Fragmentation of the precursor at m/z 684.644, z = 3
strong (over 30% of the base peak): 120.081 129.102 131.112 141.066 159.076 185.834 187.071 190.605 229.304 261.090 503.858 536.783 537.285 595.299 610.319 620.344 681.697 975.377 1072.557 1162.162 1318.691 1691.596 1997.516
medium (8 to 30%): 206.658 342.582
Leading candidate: GEDGDMEVFPAFHAAPFSK (confidence 0.90)
Chemical formula: C93H130N22O29S | Calculated monoisotopic mass: 2050.9095 Da | Bonds covered: 5 of 18 | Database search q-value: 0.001 | Measured neutral mass: 2050.910 Da
What each peak is:
  120.08 immonium F
  129.10 y1-H2O
  159.08 a2
  187.07 b2
  536.78 y10(2+)
  595.30 PAFHAA internal
  610.32 y11(2+)
  620.34 y6
  1072.56 y10
  1318.69 y12

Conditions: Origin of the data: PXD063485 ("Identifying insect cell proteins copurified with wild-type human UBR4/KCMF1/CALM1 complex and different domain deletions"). The sample comes from Trichoplusia ni. Sample conditions: strain: High Five cells; material: purified recombinant human UBR4/KCMF1/CALM1 complex with copurified insect proteins; extract: HisTrap affinity and size-exclusion purification. Proteins were cut into peptides with trypsin. MS/MS on Orbitrap Exploris 480, fragmentation by HCD.